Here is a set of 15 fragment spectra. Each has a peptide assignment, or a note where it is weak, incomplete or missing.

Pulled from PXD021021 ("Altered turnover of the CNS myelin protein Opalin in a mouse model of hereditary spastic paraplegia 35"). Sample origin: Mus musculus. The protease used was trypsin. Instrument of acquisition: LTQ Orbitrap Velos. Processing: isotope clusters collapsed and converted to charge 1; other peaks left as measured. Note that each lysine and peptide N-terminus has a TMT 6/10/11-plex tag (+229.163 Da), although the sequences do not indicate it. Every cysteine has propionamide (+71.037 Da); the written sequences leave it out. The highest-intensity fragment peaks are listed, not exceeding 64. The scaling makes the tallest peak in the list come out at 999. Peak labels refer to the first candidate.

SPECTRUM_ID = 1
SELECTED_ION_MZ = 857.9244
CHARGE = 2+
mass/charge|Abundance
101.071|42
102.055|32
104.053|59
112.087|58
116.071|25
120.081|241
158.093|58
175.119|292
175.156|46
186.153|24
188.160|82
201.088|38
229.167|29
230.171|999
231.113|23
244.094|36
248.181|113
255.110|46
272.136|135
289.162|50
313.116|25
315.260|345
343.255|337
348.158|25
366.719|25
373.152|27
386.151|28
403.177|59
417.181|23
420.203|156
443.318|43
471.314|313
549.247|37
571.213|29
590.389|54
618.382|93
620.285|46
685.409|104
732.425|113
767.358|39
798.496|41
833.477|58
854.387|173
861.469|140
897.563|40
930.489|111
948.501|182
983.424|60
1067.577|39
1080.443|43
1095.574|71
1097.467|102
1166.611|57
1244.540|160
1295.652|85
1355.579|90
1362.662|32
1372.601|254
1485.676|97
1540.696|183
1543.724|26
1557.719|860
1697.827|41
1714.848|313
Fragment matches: 101.071 is imm Q, 102.055 is imm E, 104.053 is imm M, 112.087 is imm R-NH3, 120.081 is imm F, 158.093 is y1-NH3, 175.119 is y1, 201.088 is AE internal, 230.171 is intact tag, 244.094 is NE internal, 272.136 is y2-NH3, 289.162 is y2, 315.260 is a1, 343.255 is b1, 348.158 is FAE internal, 403.177 is y3-NH3, 420.203 is y3, 443.318 is a2, 471.314 is b2, 549.247 is y4, 590.389 is a3, 618.382 is b3, 620.285 is y5, 732.425 is b4, 767.358 is y6, 833.477 is a5, 854.387 is y7, 861.469 is b5, 930.489 is b6-H2O, 948.501 is b6, 983.424 is y8, 1067.577 is a7, 1080.443 is y9-NH3, 1095.574 is b7, 1097.467 is y9, 1166.611 is b8, 1244.540 is y10, 1295.652 is b9, 1355.579 is y11-NH3, 1372.601 is y11, 1714.848 is precursor
Peptide matches: {"IQFNESFAEMNR": "99%"}
Calculated mass: 1713.8347 Da

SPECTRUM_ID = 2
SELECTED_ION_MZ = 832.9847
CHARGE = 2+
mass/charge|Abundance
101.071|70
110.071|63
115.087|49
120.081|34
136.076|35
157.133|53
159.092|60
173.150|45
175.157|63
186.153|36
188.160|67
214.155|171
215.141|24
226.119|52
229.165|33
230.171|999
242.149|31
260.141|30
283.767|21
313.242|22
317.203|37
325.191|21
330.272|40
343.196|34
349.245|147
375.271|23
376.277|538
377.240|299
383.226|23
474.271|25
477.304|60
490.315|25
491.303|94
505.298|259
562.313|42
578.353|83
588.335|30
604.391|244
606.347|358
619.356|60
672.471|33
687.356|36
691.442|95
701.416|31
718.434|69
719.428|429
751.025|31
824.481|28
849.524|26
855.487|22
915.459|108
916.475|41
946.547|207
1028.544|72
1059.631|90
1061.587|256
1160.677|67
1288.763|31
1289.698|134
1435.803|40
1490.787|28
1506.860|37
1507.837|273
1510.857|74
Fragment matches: 101.071 is imm Q, 120.081 is imm F, 215.141 is TL internal, 230.171 is intact tag, 343.196 is QTL internal, 349.245 is a1, 376.277 is y1, 377.240 is b1, 477.304 is a2, 491.303 is y2, 505.298 is b2, 578.353 is a3, 588.335 is b3-H2O, 604.391 is y3, 606.347 is b3, 701.416 is b4-H2O, 719.428 is b4, 824.481 is precursor-NH3^2, 1059.631 is y7, 1061.587 is b7, 1160.677 is y8, 1289.698 is b9
Peptide matches: {"FQTLINDLDK": "65%", "FQTLIDNLDK": "30%"}

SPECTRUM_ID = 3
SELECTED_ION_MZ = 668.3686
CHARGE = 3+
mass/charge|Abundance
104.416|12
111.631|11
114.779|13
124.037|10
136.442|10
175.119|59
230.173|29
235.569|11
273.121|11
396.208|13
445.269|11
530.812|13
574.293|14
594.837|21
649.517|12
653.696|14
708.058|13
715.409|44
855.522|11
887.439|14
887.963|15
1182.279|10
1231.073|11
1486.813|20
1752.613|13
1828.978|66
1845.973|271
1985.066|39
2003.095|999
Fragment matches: 175.119 is y1, 230.173 is intact tag, 273.121 is y2-NH3, 445.269 is b2, 530.812 is b5^2, 574.293 is b3, 594.837 is b6^2, 715.409 is b8^2, 1486.813 is b9, 1828.978 is b12, 2003.095 is precursor
Peptide matches: {"TNEKEQLQGLNDR": "90%"}
Calculated mass: 2002.0849 Da

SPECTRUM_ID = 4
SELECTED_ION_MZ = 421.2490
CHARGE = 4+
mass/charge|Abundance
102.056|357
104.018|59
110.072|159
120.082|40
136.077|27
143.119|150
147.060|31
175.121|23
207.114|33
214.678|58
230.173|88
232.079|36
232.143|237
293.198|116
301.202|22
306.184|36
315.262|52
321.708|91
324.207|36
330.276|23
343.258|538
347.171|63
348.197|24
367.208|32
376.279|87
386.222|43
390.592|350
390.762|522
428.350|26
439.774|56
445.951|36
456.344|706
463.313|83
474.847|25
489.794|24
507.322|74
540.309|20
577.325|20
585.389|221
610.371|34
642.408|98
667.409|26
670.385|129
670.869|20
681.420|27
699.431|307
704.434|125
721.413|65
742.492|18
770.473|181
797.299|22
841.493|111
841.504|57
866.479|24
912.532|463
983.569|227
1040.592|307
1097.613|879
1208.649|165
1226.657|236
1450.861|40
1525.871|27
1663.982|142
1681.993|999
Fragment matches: 102.056 is imm E, 110.072 is imm H, 175.121 is y1, 230.173 is intact tag, 232.143 is y2, 315.262 is a1, 343.258 is b1, 347.171 is y3, 428.350 is a2, 445.951 is b9^3, 456.344 is b2, 540.309 is y9-H2O^2, 585.389 is b3, 642.408 is b4, 681.420 is b5-H2O, 699.431 is b5, 704.434 is y4, 770.473 is b6, 841.493 is y5, 841.504 is b7, 912.532 is y6, 983.569 is y7, 1040.592 is y8, 1097.613 is y9, 1208.649 is y10-H2O, 1226.657 is y10, 1450.861 is b10, 1681.993 is precursor
Peptide matches: {"IIEGGAAHKDGR": "99%"}
Calculated mass: 1680.9677 Da

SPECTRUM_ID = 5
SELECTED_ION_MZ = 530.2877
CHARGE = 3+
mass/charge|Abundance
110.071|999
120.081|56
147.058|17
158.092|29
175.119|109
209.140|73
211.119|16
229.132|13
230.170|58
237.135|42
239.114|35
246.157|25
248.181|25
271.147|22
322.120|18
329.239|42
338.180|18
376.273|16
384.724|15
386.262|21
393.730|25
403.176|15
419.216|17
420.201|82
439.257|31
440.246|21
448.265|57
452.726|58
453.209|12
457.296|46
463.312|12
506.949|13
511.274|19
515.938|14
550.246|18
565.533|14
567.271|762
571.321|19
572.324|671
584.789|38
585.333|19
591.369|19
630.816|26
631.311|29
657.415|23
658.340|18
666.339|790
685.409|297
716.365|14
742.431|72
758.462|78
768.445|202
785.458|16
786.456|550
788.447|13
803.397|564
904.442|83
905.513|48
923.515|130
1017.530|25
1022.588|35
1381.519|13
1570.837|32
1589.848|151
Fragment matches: 110.071 is imm H, 120.081 is imm F, 158.092 is y1-NH3, 175.119 is y1, 209.140 is HV-CO internal, 211.119 is TH-CO internal, 229.132 is y2-NH3, 230.170 is intact tag, 237.135 is HV internal, 239.114 is TH internal, 246.157 is y2, 322.120 is FC internal, 329.239 is b1, 338.180 is THV internal, 386.262 is b2, 403.176 is y3-NH3, 420.201 is y3, 452.726 is y7^2, 457.296 is b3, 550.246 is y4-NH3, 567.271 is y4, 572.324 is b4, 585.333 is b9^2, 630.816 is y11^2, 657.415 is a5, 666.339 is y5, 685.409 is b5, 758.462 is a6, 768.445 is b6-H2O, 786.456 is b6, 803.397 is y6, 904.442 is y7, 905.513 is b7-H2O, 923.515 is b7, 1017.530 is y8, 1022.588 is b8
Peptide matches: {"VGADLTHVFCAR": "99%"}
Calculated mass: 1587.8394 Da

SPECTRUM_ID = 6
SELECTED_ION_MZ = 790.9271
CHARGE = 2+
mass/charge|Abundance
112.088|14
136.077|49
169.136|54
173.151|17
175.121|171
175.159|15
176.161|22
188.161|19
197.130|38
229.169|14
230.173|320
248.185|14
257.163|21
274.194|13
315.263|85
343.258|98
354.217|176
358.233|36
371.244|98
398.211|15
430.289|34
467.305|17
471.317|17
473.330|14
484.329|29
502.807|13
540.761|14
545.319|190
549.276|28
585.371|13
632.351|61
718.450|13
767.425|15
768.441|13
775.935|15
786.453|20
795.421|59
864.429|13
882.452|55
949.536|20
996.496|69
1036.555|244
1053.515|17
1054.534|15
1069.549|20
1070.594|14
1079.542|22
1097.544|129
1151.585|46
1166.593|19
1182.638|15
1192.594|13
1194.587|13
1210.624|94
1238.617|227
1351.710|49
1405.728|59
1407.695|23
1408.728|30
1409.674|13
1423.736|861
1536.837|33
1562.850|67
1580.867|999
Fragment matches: 112.088 is imm R-NH3, 136.077 is imm Y, 169.136 is PV-CO internal, 175.121 is y1, 197.130 is PV internal, 230.173 is intact tag, 257.163 is y2-NH3, 274.194 is y2, 315.263 is a1, 343.258 is b1, 354.217 is y3-NH3, 371.244 is y3, 430.289 is b2, 467.305 is y4-NH3, 484.329 is y4, 545.319 is b3, 632.351 is b4, 767.425 is a5, 768.441 is y7-H2O, 786.453 is y7, 795.421 is b5, 882.452 is b6, 996.496 is b7, 1036.555 is y9, 1069.549 is a8, 1079.542 is b8-H2O, 1097.544 is b8, 1151.585 is y10, 1182.638 is a9, 1210.624 is b9, 1238.617 is y11, 1580.867 is precursor
Peptide matches: {"LSDSYSNTLPVR": "99%"}
Calculated mass: 1579.8409 Da

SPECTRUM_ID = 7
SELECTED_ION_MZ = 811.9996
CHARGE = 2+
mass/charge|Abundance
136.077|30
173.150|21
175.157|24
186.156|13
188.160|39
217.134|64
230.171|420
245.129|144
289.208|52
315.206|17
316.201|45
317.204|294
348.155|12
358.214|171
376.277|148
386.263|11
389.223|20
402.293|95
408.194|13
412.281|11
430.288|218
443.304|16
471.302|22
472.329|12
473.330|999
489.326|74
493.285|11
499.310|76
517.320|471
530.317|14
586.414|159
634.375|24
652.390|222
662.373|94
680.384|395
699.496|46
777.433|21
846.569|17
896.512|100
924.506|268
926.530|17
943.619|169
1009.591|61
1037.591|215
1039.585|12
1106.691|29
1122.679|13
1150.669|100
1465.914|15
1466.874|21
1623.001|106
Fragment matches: 136.077 is imm Y, 217.134 is PF-CO internal, 230.171 is intact tag, 245.129 is PF internal, 289.208 is a1, 317.204 is b1, 348.155 is SYP internal, 358.214 is PFL internal, 376.277 is y1, 402.293 is a2, 408.194 is YPF internal, 412.281 is b2-H2O, 430.288 is b2, 473.330 is y2, 489.326 is a3, 499.310 is b3-H2O, 517.320 is b3, 586.414 is y3, 652.390 is a4, 662.373 is b4-H2O, 680.384 is b4, 699.496 is y4, 777.433 is b5, 846.569 is y5, 896.512 is a6, 924.506 is b6, 943.619 is y6, 1009.591 is a7, 1037.591 is b7, 1106.691 is y7, 1122.679 is a8, 1150.669 is b8, 1623.001 is precursor
Peptide matches: {"SLSYPFLLPK": "99%"}
Calculated mass: 1621.9849 Da

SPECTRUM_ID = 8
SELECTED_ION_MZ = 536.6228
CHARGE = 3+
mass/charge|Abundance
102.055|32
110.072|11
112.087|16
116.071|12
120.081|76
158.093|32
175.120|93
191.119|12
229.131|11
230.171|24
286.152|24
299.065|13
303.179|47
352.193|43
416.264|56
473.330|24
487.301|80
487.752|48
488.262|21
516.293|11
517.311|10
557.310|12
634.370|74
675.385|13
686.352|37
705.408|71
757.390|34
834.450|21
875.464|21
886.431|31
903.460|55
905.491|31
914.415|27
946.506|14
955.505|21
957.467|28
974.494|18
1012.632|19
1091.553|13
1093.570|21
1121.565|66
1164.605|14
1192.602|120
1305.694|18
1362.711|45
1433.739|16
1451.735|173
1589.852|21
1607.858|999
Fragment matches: 102.055 is imm E, 112.087 is imm R-NH3, 120.081 is imm F, 158.093 is y1-NH3, 175.120 is y1, 229.131 is y2-NH3, 230.171 is intact tag, 286.152 is y3-NH3, 303.179 is y3, 352.193 is b4^2, 416.264 is y4, 487.301 is y5, 487.752 is b7^2, 517.311 is b2, 557.310 is b3-NH3, 634.370 is y6, 686.352 is b4-NH3, 705.408 is y7, 757.390 is b5-NH3, 834.450 is y8, 875.464 is a6, 886.431 is b6-NH3, 903.460 is b6, 905.491 is y9, 946.506 is a7, 957.467 is b7-NH3, 974.494 is b7, 1091.553 is y11, 1093.570 is a8, 1121.565 is b8, 1164.605 is a9, 1192.602 is b9, 1305.694 is b10, 1362.711 is b11, 1433.739 is b12, 1607.858 is precursor
Peptide matches: {"MRGEAEAFAIGAR": "99%"}
Calculated mass: 1606.8453 Da

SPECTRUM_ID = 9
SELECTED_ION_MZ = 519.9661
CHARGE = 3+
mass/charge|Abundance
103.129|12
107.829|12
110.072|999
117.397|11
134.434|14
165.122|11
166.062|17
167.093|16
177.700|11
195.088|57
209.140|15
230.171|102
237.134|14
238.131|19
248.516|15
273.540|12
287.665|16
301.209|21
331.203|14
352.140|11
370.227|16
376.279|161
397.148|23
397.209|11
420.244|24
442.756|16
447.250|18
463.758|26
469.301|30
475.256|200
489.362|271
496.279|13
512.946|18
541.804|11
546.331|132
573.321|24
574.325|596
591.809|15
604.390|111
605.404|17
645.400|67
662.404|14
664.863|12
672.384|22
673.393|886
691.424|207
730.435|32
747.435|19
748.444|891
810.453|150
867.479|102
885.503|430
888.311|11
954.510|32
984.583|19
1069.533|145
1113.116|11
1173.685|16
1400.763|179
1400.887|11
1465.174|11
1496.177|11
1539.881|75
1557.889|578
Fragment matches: 110.072 is imm H, 167.093 is HG-CO internal, 195.088 is HG internal, 209.140 is VH-CO internal, 230.171 is intact tag, 237.134 is VH internal, 301.209 is b1, 376.279 is y1, 397.148 is HGSD internal, 475.256 is b2, 489.362 is y2, 546.331 is a3, 574.325 is b3, 591.809 is b9^2, 604.390 is y3, 645.400 is a4, 673.393 is b4, 691.424 is y4, 730.435 is y5-H2O, 748.444 is y5, 810.453 is b5, 867.479 is b6, 885.503 is y6, 954.510 is b7, 1069.533 is b8, 1557.889 is precursor
Peptide matches: {"ACVVHGSDLK": "99%"}
Calculated mass: 1556.8750 Da

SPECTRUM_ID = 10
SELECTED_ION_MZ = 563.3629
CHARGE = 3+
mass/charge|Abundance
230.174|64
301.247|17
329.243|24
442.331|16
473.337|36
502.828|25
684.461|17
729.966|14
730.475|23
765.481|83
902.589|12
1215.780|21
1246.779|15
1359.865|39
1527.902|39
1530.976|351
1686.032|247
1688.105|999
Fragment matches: 230.174 is intact tag, 301.247 is a1, 329.243 is b1, 442.331 is b2, 473.337 is y2, 502.828 is y4^2, 684.461 is b4, 1215.780 is b6, 1246.779 is y6, 1359.865 is y7, 1688.105 is precursor
Peptide matches: {"VIIECKPK": "90%"}
Calculated mass: 1687.0675 Da

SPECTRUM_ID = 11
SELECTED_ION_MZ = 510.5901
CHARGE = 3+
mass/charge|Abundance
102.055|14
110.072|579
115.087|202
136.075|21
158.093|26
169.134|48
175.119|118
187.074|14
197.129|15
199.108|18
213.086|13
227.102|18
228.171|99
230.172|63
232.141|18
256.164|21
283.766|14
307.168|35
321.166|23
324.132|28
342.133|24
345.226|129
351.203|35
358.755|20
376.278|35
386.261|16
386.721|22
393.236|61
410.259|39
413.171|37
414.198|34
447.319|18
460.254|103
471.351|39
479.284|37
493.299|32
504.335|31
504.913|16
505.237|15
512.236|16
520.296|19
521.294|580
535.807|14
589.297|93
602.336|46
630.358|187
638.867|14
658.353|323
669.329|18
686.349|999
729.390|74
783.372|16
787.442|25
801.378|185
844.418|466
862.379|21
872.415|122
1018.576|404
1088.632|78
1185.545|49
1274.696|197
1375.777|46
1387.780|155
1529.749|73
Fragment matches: 102.055 is imm E, 110.072 is imm H, 136.075 is imm Y, 158.093 is y1-NH3, 175.119 is y1, 187.074 is AD internal, 199.108 is PE-CO internal, 213.086 is DP internal, 227.102 is PE internal, 230.172 is intact tag, 321.166 is b3-NH3^2, 324.132 is HAD internal, 342.133 is DPE internal, 345.226 is y3, 393.236 is b1, 413.171 is ADPE internal, 414.198 is b5-NH3^2, 460.254 is y4, 493.299 is a2, 504.913 is precursor-NH3^3, 505.237 is y9^2, 512.236 is PEDAV internal, 521.294 is b2, 589.297 is y5, 630.358 is a3, 658.353 is b3, 669.329 is y6-NH3, 686.349 is y6, 729.390 is b4, 783.372 is y7-H2O, 801.378 is y7, 844.418 is b5, 872.415 is y8, 1185.545 is b8
Peptide matches: {"YQHADPEDAVR": "99%"}
Calculated mass: 1528.7473 Da

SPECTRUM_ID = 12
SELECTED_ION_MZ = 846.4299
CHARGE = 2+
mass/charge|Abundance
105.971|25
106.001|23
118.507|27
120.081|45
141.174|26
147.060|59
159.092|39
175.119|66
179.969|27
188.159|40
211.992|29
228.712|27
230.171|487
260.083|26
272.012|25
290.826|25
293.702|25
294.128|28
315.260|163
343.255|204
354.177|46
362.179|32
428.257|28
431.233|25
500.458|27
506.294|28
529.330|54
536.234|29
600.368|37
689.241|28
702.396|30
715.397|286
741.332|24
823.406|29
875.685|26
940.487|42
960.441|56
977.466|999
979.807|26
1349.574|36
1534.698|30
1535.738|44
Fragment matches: 120.081 is imm F, 159.092 is imm W, 175.119 is y1, 230.171 is intact tag, 315.260 is a1, 343.255 is b1, 354.177 is PGAQ internal, 362.179 is y3-NH3, 529.330 is b2, 536.234 is y4-NH3, 600.368 is b3, 715.397 is b4, 960.441 is y9-NH3, 977.466 is y9
Peptide matches: {"LWADPGAQACFGR": "90%"}
Calculated mass: 1690.8453 Da

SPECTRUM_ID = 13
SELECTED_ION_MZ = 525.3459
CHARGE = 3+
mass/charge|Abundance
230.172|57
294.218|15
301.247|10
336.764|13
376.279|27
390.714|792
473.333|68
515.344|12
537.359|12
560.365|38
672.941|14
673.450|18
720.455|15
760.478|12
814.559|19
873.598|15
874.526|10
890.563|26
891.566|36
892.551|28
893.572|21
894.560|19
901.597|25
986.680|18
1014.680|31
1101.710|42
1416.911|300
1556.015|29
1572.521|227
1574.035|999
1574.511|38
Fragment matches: 230.172 is intact tag, 294.218 is b1^2, 376.279 is y1, 473.333 is y2, 560.365 is y3, 673.450 is y4, 760.478 is y5, 814.559 is b3, 873.598 is a4, 874.526 is y6, 901.597 is b4, 986.680 is a5, 1014.680 is b5, 1101.710 is b6, 1574.035 is precursor
Peptide matches: {"KINSLSPK": "90%"}
Calculated mass: 1573.0172 Da

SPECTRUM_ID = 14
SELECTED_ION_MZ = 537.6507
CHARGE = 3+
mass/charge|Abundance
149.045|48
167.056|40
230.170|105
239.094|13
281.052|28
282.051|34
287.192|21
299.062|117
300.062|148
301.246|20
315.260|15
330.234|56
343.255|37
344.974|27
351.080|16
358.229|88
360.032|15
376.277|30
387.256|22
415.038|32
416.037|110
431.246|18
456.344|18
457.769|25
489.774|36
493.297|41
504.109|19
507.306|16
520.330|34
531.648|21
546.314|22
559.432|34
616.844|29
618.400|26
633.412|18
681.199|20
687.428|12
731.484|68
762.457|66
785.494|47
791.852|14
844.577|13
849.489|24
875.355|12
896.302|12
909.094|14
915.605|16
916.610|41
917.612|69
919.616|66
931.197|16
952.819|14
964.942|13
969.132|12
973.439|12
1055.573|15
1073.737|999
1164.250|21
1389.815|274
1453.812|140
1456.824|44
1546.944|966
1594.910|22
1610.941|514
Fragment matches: 230.170 is intact tag, 376.277 is y1, 489.774 is b4^2, 520.330 is y3, 531.648 is precursor-H2O^3, 546.314 is b5^2, 559.432 is a1, 633.412 is y4, 762.457 is y5, 785.494 is b3-CH4SO, 849.489 is b3, 1610.941 is precursor
Peptide matches: {"KM(+15.99)DELGSK": "90%"}
Calculated mass: 1609.9318 Da

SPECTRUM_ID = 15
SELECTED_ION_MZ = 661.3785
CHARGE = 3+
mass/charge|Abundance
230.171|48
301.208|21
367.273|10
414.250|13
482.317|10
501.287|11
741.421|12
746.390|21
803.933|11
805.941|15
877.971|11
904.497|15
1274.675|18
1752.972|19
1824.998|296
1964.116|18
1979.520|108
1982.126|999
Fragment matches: 230.171 is intact tag, 301.208 is b1, 367.273 is y2^2, 482.317 is y4^2, 501.287 is b3, 741.421 is y10^2, 746.390 is b6, 803.933 is b12^2, 805.941 is y11^2, 1982.126 is precursor
Peptide matches: {"AAESSAMAATEKK": "90%"}
Calculated mass: 1981.1123 Da